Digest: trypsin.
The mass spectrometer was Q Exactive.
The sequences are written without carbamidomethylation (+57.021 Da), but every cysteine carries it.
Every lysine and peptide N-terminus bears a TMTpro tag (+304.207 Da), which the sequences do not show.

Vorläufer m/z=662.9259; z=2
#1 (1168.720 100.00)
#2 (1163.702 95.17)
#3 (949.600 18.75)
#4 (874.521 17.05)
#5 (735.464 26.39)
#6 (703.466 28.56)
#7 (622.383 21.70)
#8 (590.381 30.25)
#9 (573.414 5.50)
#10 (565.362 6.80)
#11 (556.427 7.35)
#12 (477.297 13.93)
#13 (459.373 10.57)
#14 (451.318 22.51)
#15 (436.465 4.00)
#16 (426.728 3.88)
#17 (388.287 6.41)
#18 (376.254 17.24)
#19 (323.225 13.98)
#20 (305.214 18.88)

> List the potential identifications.
* ATLLGNK 0.99

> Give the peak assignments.
cleaved tag = 305.214, b(1) = 376.254, y(1) = 451.318, b(2) = 477.297, y(2) = 565.362, b(3) = 590.381, y(3) = 622.383, b(4) = 703.466, y(4) = 735.464, b(6) = 874.521, y(6) = 949.600

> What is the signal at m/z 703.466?
The peak at m/z 703.466 comes from b(4), that is, the first 4 residues (ATLL), charge 1+.

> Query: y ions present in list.
y1, y2, y3, y4 and y6.